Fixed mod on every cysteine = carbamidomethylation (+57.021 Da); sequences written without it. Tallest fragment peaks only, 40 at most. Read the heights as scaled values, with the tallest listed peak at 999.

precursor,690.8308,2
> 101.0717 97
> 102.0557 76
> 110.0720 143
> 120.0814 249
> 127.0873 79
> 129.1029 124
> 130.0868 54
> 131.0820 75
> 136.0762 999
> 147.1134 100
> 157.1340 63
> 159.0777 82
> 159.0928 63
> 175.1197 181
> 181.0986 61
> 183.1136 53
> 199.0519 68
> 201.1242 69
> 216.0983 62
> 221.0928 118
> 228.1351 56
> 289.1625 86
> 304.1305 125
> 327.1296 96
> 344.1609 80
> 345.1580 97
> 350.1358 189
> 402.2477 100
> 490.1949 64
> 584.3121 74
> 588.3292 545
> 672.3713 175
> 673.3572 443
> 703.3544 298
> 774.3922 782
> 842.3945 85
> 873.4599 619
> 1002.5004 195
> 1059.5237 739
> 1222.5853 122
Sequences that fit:
  GTYGEVADWLNR (confidence 99%)
Theoretical neutral mass: 1379.6470 Da; Matched intensity: 71%; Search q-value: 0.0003; Precursor neutral mass: 1379.647 Da
Explained peaks: [(136.0762, "Imm-Y"), (774.3922, "y6"), (1059.5237, "y9"), (873.4599, "y7"), (588.3292, "y4"), (703.3544, "y5"), (1002.5004, "y8"), (350.1358, "internal YGE"), (175.1197, "y1"), (304.1305, "b3-H2O"), (1222.5853, "y10"), (221.0928, "internal YG"), (402.2477, "y3"), (289.1625, "y2"), (159.0777, "b2"), (102.0557, "Imm-E"), (131.0820, "a2"), (490.1949, "b5-H2O"), (159.0928, "Imm-W"), (228.1351, "internal LN")]

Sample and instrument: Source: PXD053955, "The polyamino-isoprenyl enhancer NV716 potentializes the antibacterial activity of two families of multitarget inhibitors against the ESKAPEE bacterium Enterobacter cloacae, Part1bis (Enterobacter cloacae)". The material is from Enterobacter cloacae. Sample details: strain: ATCC 23355; material: cell lysate; extract: streptavidin enrichment of click-labelled proteins. Cleaved with trypsin. Instrument | Q Exactive Plus. Fragment peaks have been charge-reduced to 1+ wherever their charge could be determined.